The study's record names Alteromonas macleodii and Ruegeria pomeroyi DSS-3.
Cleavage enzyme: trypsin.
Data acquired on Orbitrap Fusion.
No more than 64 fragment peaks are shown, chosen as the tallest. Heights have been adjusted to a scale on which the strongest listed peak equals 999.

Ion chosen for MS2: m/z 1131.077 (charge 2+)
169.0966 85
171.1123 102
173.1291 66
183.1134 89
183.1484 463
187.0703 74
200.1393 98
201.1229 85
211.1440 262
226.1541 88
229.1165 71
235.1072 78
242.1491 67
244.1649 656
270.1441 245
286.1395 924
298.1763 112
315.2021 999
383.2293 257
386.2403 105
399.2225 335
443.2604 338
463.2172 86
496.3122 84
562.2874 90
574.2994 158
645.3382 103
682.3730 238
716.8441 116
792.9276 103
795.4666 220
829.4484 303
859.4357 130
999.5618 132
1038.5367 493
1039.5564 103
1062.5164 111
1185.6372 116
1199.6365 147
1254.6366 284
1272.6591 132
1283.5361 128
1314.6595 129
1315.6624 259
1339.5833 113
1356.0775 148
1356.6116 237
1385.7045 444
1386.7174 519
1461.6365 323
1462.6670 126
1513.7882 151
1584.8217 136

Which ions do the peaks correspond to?
315.2021  y3 +PAK
386.2403  y4 +A
443.2604  y5 +G
574.2994  y6 +M
645.3382  y7 +A
829.4484  y9 +LA
999.5618  y11 +AV
1199.6365  y13 +AE
1314.6595  y14 +D
1385.7045  y15 +A
1513.7882  y16 +K
1584.8217  y17 +A
792.9276  y17^2
171.1123  b2 +AV
286.1395  b3 +D
399.2225  b4 +L
562.2874  b5 +Y
1062.5164  b10
716.8441  b14^2
200.1393  y2-H2O
201.1229  y2-NH3
298.1763  y3-NH3
859.4357  b8-NH3
169.0966  int AP
187.0703  int DA
229.1165  int DL
463.2172  int LYDA
1386.7174  y15 13C

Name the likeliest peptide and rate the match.
1) AVDLYDAKADAEAVLAAMGAPAK - 98%

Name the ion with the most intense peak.
The m/z 315.2021 peak is y3, meaning the last 3 residues (PAK), charge 1+.

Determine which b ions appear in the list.
b2, b3, b4, b5, b10 and b14.

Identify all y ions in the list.
y3, y4, y5, y6, y7, y9, y11, y13, y14, y15, y16 and y17.